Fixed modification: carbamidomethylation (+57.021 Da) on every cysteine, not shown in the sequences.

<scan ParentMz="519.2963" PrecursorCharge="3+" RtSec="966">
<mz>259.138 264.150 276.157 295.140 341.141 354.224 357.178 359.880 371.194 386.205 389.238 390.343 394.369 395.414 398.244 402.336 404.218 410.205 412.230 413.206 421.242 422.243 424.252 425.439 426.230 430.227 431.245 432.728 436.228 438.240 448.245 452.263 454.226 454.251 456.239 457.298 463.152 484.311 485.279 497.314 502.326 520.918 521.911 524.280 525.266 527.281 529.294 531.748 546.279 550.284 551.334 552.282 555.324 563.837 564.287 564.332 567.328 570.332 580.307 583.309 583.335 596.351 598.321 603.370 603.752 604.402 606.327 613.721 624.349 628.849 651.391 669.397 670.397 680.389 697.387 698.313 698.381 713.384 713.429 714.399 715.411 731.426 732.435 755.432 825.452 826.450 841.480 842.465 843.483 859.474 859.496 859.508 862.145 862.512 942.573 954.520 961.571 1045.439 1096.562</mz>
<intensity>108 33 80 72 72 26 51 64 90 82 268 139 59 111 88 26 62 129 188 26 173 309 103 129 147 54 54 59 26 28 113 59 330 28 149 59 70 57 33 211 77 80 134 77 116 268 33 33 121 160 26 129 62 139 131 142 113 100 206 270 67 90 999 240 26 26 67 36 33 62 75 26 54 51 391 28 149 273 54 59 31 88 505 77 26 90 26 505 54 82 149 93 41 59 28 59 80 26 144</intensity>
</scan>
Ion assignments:
276.157: y2
389.238: y3
502.326: y4
603.370: y5
731.426: y6
859.496: y7
563.837: y10++
430.227: b4
527.281: b5
264.150: b5++
598.321: b6
697.387: b7
825.452: b8
484.311: y4-H2O
713.429: y6-H2O
714.399: y6-NH3
841.480: y7-H2O
842.465: y7-NH3
421.242: y7-H2O++
555.324: y10-NH3++
413.206: b4-NH3
580.307: b6-H2O
404.218: b8-H2O++
669.397: a7
524.280: internal PAVQQ
Proposed sequence: TKAEPAVQQTLLEK (confident, 99%)
PTMs: none | Calculated monoisotopic mass: 1554.8617 Da | Error: +3.4 ppm | Intensity explained: 36% | Bond coverage: 9 of 13 | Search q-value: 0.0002

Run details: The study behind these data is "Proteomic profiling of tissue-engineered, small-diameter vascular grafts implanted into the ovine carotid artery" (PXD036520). The biological material was derived from Ovis aries. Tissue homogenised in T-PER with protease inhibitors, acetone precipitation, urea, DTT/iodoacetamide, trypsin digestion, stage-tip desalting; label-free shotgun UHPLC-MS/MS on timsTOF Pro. For digestion, trypsin was used. What were the spectra measured on? timsTOF Pro.